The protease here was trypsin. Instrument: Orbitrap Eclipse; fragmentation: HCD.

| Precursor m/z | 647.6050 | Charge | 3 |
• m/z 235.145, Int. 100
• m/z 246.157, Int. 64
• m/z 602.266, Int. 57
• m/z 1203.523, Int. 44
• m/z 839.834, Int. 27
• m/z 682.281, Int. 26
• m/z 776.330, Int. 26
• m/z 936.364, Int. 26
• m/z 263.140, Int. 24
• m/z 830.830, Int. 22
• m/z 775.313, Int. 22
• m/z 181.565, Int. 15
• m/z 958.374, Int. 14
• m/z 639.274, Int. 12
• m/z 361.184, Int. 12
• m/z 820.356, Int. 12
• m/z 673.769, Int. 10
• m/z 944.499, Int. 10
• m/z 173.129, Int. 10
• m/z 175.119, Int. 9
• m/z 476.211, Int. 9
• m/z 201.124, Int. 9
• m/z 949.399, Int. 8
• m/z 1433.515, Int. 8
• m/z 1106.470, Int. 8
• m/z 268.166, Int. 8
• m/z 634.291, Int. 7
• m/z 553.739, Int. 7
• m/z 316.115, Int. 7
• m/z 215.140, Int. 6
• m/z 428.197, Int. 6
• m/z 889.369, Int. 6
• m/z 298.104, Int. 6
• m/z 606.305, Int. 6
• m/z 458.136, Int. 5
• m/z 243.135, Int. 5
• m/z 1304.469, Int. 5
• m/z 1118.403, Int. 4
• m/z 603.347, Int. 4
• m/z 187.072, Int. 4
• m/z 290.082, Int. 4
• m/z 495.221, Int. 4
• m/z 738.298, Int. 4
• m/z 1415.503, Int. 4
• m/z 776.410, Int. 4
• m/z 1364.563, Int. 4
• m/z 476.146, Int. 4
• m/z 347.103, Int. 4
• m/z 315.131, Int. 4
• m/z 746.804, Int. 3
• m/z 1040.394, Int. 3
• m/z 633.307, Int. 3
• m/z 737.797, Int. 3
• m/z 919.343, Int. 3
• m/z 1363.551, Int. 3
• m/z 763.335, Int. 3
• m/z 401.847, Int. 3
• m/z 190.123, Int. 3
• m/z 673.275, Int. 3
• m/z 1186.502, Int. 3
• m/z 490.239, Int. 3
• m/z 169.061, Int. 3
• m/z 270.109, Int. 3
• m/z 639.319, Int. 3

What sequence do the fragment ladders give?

Precursor neutral mass is 1939.793 Da (m/z 647.6050, charge state 3+).

In the y series, reading runs from the C-terminus and begins at water plus a proton (19.018):
y1 175.119: +156.101 = R
y2 246.157: +71.038 = A
y3 361.184: +115.027 = D
y4 476.211: +115.027 = D
y5 639.274: +163.063 = Y
y6 776.330: +137.056 = H
y7 936.364: +160.034 = C(+57.02)
y ion 1106.470: +170.106 = possibly A + V, or G + L/I
y ion 1203.523: +97.053 = P
y ion 1363.551: +160.028 = C(+57.02)
Beyond the last y ion, up to the whole peptide (MH+): 577.25 = an open gap

The steps fix [577.25]C(cam)P[170.106]C(cam)HYDDAR, where a mass stands for residues that they leave open.

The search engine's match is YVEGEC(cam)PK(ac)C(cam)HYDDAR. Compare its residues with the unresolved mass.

577.25: YVEGE, 577.238 by calculation
170.106: K(ac), 170.106 by calculation
The peptide's calculated mass is 1939.783 Da.

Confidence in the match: 0.99
Interpreted peaks:
175.12	y1 +R
246.16	y2 +A
361.18	y3 +D
476.21	y4 +D
639.27	y5 +Y
776.33	y6 +H
936.36	y7 +C(cam)
1106.47	y8 +K(ac)
553.74	y8^2+
1203.52	y9 +P
602.27	y9^2+
1363.55	y10 +C(cam)
682.28	y10^2+
746.80	y11^2+ +E
775.31	y12^2+ +G
839.83	y13^2+ +E
889.37	y14^2+ +V
263.14	b2 +YV
919.34	y7-NH3
1186.50	y9-NH3
673.28	y10-H2O^2+
673.77	y10-NH3^2+
737.80	y11-H2O^2+
830.83	y13-H2O^2+
235.15	a2
169.06	internal-EG-H2O
187.07	internal-EG
268.17	internal-PK(ac)
290.08	internal-EC(cam)
298.10	internal-EGE-H2O
316.12	internal-EGE
347.10	internal-GEC(cam)
428.20	internal-C(cam)PK(ac)
476.15	internal-EGEC(cam)
738.30	y11-H2O^2+ iso1
1364.56	y10 iso1